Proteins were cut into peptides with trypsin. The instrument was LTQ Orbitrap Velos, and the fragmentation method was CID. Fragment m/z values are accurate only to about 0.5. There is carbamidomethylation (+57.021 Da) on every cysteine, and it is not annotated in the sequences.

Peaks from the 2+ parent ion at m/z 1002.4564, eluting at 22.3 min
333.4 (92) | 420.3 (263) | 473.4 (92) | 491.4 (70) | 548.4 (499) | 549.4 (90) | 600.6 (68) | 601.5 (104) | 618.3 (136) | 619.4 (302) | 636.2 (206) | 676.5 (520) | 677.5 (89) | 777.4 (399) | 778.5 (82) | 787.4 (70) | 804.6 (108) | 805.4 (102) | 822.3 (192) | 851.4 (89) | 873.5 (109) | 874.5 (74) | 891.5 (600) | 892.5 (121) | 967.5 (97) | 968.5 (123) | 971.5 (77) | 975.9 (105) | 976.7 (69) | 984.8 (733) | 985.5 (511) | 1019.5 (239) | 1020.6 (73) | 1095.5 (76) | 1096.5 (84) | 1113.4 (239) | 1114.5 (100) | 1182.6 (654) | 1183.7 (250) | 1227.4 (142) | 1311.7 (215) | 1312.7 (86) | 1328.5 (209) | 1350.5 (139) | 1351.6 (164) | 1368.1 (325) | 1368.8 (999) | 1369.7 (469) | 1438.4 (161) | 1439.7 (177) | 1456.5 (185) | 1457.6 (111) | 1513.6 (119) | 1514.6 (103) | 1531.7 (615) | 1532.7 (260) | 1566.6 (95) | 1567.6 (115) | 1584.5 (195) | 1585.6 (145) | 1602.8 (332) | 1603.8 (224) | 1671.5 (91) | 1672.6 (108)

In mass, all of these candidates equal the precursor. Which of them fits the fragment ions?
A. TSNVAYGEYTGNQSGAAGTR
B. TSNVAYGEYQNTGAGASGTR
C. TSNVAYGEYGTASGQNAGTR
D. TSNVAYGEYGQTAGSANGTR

B fits best. Looking at matched b and y ions, we get 14 for A, 26 for B, 13 for C and 13 for D.

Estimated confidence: 99%
Fragment ions: 333.4 [y3], 420.3 [y4], 473.4 [b5], 491.4 [y5], 548.4 [y6], 549.4 [y6 13C], 618.3 [b6-H2O], 619.4 [y7], 636.2 [b6], 676.5 [y8], 677.5 [y8 13C], 777.4 [y9], 778.5 [y9 13C], 804.6 [b8-H2O], 822.3 [b8], 851.4 [y17++], 873.5 [y10-H2O], 891.5 [y10], 892.5 [y10 13C], 967.5 [b9-H2O], 968.5 [b9-NH3], 985.5 [b9], 1019.5 [y11], 1020.6 [y11 13C], 1095.5 [b10-H2O], 1096.5 [b10-NH3], 1113.4 [b10], 1114.5 [b10 13C], 1182.6 [y12], 1183.7 [y12 13C], 1227.4 [b11], 1311.7 [y13], 1312.7 [y13 13C], 1328.5 [b12], 1350.5 [y14-H2O], 1351.6 [y14-NH3], 1368.8 [y14], 1369.7 [y14 13C], 1439.7 [b14-NH3], 1456.5 [b14], 1457.6 [b14 13C], 1513.6 [b15], 1514.6 [b15 13C], 1531.7 [y15], 1532.7 [y15 13C], 1566.6 [b16-H2O], 1567.6 [b16-NH3], 1602.8 [y16], 1603.8 [y16 13C], 1671.5 [b17], 1672.6 [b17 13C]